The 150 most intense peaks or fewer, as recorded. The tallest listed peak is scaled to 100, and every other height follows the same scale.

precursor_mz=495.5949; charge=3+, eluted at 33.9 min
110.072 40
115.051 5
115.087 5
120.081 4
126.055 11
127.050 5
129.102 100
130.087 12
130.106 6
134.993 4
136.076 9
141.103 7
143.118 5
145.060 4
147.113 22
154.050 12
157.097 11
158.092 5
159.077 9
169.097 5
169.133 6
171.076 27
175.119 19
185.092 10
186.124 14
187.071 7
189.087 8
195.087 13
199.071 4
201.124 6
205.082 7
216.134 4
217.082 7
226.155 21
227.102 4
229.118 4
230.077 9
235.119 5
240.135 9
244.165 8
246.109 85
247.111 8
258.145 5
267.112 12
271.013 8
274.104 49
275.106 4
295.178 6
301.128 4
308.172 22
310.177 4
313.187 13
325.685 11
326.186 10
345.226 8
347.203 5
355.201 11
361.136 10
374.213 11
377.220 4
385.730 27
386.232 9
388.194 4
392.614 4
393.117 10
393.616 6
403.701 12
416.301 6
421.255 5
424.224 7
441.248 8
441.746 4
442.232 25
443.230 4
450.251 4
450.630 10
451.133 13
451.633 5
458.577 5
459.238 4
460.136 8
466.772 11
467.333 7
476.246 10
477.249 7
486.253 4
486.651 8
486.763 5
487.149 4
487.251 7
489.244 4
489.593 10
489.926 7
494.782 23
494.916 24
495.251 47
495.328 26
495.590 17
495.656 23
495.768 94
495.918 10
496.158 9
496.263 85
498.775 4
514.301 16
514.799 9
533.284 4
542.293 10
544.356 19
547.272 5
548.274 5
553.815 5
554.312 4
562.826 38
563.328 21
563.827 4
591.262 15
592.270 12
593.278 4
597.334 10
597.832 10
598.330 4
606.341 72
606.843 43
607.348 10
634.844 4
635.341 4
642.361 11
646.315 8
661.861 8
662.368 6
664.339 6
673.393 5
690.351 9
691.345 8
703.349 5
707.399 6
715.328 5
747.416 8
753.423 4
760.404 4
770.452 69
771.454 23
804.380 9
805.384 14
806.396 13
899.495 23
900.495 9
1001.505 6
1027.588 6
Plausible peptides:
1. SE[+57.0215]SPKEPEQLRK (prob. 40%)
2. [+57.0215]-SESPKEPEQLRK (prob. 30%)
Too few site-determining ions to place the modification firmly.
Precursor neutral mass: 1483.763 Da
Assignments under the best match:
y1-H2O: 129.102
a2: 246.109
y10^2: 606.341
y6: 770.452
b2: 274.104
y10^2 13C: 606.843
y9^2: 562.826
y6^2: 385.730
internal SPKE: 442.232
y6 13C: 771.454
y7: 899.495
y1: 147.113
y9^2 13C: 563.328
y4: 544.356
y8^2: 514.301
internal SPK: 313.187
y1-NH3: 130.087
internal PKE: 355.201
b3: 361.136
y10^2 13C2: 607.348
y10-NH3^2: 597.832
y10-H2O^2: 597.334
p-H2O^3: 489.593
y6^2 13C: 386.232
y7 13C: 900.495
y8^2 13C: 514.799
a2 13C: 247.111
y7-H2O^2: 441.248
p-H2O^3 13C: 489.926
y1-H2O 13C: 130.106
y3: 416.301
internal SPK-H2O: 295.178
y8: 1027.588
y5: 673.393
b6: 715.328
y9-H2O^2: 553.815
b2 13C: 275.106
y6-NH3: 753.423
y9-H2O^2 13C: 554.312
y7^2: 450.251
y10-NH3^2 13C: 598.330
y6-NH3^2: 377.220
y9^2 13C2: 563.827
y7-H2O^2 13C: 441.746

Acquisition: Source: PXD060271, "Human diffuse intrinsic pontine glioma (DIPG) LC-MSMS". The sample under study is from Homo sapiens. Conditions of this sample: material: cells; extract: anti-Flag immunoprecipitation. Protease: trypsin. Fragmentation: HCD; instrument: Q Exactive HF.